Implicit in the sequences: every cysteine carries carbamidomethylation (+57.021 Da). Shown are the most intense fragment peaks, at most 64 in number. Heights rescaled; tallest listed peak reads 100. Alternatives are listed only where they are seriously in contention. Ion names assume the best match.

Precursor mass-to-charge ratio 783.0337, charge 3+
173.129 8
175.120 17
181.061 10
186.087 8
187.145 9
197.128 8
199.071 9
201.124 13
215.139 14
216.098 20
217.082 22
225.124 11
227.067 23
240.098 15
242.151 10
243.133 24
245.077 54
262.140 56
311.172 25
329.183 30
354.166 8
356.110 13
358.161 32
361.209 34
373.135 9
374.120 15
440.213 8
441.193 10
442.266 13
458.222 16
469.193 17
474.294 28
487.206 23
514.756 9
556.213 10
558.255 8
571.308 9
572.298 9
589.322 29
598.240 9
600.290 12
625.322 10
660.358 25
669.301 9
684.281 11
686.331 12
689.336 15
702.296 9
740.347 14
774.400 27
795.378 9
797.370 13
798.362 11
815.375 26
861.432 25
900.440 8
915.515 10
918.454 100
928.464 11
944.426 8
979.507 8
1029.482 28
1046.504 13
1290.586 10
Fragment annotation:
y2 262.140
y3 361.209
y4 474.294
y5 589.322
y6 660.358
y7 774.400
y8 861.432
y9 918.454
y10 1046.504
y12 1290.586
b2 201.124
b3 329.183
b4 442.266
b5 571.308
b6 686.331
b7 815.375
b8 928.464
y5-NH3 572.298
y9-H2O 900.440
y10-NH3 1029.482
y10-H2O++ 514.756
b3-H2O 311.172
b7-H2O 797.370
a2 173.129
int(QG) 186.087
int(LE-CO) 215.139
int(SQ) 216.098
int(ED-CO) 217.082
int(LE-H2O) 225.124
int(ED-H2O) 227.067
int(QL) 242.151
int(LE) 243.133
int(ED) 245.077
int(EDE-H2O) 356.110
int(LED) 358.161
int(DEQ) 373.135
int(EDE) 374.120
int(SQLE) 458.222
int(LEDE) 487.206
Possible sequences:
  ISQLEDELEDEQGSNADLVDK (prob. 99%)
Modified residues: none; Theoretical neutral mass: 2346.0711 Da; Matched intensity: 76%

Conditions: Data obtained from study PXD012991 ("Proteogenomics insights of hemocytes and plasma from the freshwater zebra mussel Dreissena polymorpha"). The biological source of the sample is Dreissena polymorpha. The proteins had been digested by trypsin. The data come from Q Exactive.